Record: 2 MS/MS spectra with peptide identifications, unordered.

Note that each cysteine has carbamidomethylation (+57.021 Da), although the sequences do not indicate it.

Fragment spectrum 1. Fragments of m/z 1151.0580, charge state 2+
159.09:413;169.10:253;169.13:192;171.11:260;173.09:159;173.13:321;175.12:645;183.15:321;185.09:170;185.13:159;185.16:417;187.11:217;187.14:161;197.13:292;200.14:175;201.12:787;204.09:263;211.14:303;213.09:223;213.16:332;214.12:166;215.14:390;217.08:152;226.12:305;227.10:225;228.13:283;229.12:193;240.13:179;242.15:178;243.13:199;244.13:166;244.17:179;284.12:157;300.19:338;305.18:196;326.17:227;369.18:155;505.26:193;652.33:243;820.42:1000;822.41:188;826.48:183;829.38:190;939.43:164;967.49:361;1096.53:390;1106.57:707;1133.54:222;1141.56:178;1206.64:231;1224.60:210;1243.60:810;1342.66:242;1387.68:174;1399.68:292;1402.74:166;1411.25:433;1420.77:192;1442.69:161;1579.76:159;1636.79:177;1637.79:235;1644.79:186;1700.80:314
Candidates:
- TVVWNGPM[+15.9949]GVFEFPAFAEGTK selected as M+1 [probable]
- TVVWN[+0.9840]GPM[+15.9949]GVFEFPAFAEGTK [outside chance]
Residues whose order the peaks leave open: T1-V2, W4-N5, G6-M8, P14-A15, A17-E18, G19-K21
Peak assignments under the best match: 305.18: y_3; 505.26: y_5; 652.33: y_6; 820.42: y_8; 967.49: y_9; 1096.53: y_10; 1243.60: y_11; 1342.66: y_12; 1399.68: y_13; 1700.80: y_16; 201.12: b_2; 300.19: b_3; 1636.79: y_16-CH4SO; 173.13: a_2; 1141.56: precursor-H2O 2+; 159.09: immonium W; 1637.79: y_16-CH4SO iso1

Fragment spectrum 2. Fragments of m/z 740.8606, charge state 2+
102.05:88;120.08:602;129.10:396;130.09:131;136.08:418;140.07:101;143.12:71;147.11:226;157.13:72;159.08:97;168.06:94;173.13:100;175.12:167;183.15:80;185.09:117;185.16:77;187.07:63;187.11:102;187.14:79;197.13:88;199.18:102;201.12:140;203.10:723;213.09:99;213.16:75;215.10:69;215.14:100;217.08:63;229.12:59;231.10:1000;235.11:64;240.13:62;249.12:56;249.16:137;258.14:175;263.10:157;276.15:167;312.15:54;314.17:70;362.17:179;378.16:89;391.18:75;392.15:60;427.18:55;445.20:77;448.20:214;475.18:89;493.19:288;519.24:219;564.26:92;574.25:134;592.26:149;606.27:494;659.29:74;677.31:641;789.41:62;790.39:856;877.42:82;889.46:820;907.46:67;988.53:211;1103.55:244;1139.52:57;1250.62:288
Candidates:
- TEFDVVLASAGDQ[+0.9840]K [secure]
Residues whose order the peaks leave open: T1-E2
Peak assignments: 147.11: y_1; 276.15: y_2; 391.18: y_3; 448.20: y_4; 519.24: y_5; 606.27: y_6; 677.31: y_7; 790.39: y_8; 889.46: y_9; 988.53: y_10; 1103.55: y_11; 1250.62: y_12; 231.10: b_2; 378.16: b_3; 493.19: b_4; 592.26: b_5; 129.10: y_1-H2O; 130.09: y_1-NH3; 258.14: y_2-H2O; 659.29: y_7-H2O; 213.09: b_2-H2O; 475.18: b_4-H2O; 574.25: b_5-H2O; 203.10: a_2; 564.26: a_5; 159.08: AS internal; 185.16: VL-CO internal; 187.11: DV-CO internal; 213.16: VL internal; 215.10: DV internal; 235.11: FD-CO internal; 263.10: FD internal; 314.17: DVV internal; 362.17: FDV internal; 392.15: EFD internal; 102.05: immonium E; 120.08: immonium F

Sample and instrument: Digestion: trypsin. MS2 spectra: HCD, acquired on Q Exactive Plus.